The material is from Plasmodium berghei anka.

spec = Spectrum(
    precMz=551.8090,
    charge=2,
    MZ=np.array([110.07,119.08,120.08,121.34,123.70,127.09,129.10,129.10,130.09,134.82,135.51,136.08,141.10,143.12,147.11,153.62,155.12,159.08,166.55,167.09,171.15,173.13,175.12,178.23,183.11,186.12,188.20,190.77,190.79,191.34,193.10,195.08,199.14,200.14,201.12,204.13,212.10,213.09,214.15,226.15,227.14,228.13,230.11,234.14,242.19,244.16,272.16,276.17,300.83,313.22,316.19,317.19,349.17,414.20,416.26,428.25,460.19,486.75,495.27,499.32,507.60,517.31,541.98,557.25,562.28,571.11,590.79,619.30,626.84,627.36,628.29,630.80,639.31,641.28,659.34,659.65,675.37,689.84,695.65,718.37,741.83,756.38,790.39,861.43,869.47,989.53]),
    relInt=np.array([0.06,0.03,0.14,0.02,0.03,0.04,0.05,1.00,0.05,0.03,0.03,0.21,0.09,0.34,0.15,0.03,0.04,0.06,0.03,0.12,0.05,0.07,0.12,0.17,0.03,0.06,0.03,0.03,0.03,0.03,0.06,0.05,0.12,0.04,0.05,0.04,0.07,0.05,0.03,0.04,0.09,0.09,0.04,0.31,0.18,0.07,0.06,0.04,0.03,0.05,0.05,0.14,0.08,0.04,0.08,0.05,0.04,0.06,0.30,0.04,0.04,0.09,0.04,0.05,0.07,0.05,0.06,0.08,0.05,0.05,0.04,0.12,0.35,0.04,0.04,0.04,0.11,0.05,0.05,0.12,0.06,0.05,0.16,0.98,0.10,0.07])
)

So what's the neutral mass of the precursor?
It is 1101.603 Da, since (m/z − 1.00728) × 2 gives that value.

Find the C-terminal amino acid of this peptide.
It is lysine (K).

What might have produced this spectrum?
{"LKADINVN[Deamidated]SK": 0.95}

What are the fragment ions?
129.10 [y1-H2O], 130.09 [y1-NH3], 147.11 [y1], 234.14 [y2], 242.19 [b2], 313.22 [b3], 349.17 [y3], 414.20 [ADIN internal], 428.25 [b4], 486.75 [y9-NH3++], 495.27 [y9++], 562.28 [y5], 675.37 [y6], 790.39 [y7], 861.43 [y8], 869.47 [b8], 989.53 [y9]

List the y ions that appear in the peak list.
y1, y2, y3, y5, y6, y7, y8 and y9.

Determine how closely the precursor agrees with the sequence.
With a calculated m/z of 551.8088, the error comes to +0.4 ppm.